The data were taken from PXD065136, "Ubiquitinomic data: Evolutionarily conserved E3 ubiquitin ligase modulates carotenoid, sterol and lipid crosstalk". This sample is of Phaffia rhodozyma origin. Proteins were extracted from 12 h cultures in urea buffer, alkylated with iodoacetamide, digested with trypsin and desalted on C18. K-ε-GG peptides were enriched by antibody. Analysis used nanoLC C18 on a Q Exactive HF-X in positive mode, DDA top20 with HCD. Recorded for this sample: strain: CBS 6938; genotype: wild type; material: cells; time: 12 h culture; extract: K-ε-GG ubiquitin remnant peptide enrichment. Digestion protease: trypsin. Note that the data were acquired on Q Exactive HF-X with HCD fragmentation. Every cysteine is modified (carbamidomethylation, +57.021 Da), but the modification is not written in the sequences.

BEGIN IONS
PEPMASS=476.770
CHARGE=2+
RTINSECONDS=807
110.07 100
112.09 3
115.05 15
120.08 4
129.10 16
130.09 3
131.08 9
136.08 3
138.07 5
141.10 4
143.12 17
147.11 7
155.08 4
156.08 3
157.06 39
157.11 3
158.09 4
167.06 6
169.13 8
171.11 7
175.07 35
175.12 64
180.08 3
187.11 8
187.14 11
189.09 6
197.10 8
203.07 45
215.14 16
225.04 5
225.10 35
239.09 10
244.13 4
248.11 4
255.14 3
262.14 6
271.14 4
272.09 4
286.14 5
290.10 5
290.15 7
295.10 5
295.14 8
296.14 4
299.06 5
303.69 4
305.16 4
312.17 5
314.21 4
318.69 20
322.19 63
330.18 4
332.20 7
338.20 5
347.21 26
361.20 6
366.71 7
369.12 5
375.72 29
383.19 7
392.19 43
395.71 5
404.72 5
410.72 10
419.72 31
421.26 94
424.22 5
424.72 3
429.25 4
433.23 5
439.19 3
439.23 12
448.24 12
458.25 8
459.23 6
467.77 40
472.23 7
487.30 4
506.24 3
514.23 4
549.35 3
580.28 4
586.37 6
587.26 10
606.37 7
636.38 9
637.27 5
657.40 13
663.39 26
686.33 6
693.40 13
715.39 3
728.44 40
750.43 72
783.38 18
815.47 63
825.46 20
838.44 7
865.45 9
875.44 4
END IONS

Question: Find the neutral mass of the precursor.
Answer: Result 951.525 Da; calc: (m/z − 1.00728) × 2.

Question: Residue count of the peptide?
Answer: 9 residues.

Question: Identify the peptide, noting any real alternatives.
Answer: HSAAVNVVR
Confidence: 99%
Competing matches: none in contention

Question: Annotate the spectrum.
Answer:
m/z 110.07: H immonium
m/z 175.12: y1
m/z 815.47: y8
m/z 467.77: precursor-H2O 2+
m/z 728.44: y7
m/z 225.10: b2
m/z 657.40: y6
m/z 197.10: a2
m/z 586.37: y5
m/z 158.09: y1-NH3
m/z 487.30: y4
m/z 580.28: b6
m/z 296.14: b3
m/z 157.11: y1-H2O
m/z 112.09: R-NH3 immonium